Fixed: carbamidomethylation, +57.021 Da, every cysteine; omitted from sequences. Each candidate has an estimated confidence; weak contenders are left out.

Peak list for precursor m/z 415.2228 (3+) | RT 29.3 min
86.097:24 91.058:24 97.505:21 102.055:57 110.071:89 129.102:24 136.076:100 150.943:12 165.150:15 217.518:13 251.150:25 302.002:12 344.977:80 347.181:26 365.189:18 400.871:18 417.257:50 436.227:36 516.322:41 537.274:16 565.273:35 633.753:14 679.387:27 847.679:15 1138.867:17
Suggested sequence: HLNAEYVNRK
Confidence: 99%
PTMs: none | Theoretical neutral mass: 1242.6469 Da | Explained intensity: 70% | Precursor neutral mass: 1242.647 Da | Order not shown by the fragments: H1-L2, N8-K10
Peaks accounted for:
Imm-L/I: 86.097
Imm-E: 102.055
Imm-H: 110.071
y1-18: 129.102
Imm-Y: 136.076
b2: 251.150
b3-18: 347.181
b3: 365.189
y3: 417.257
b4: 436.227
y4: 516.322
a5: 537.274
b5: 565.273
y5: 679.387

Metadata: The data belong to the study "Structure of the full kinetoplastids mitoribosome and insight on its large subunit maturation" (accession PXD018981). The study's record names Leishmania tarentolae and Trypanosoma cruzi cruzi. Proteins were cut into peptides with trypsin. Data acquired on Q Exactive.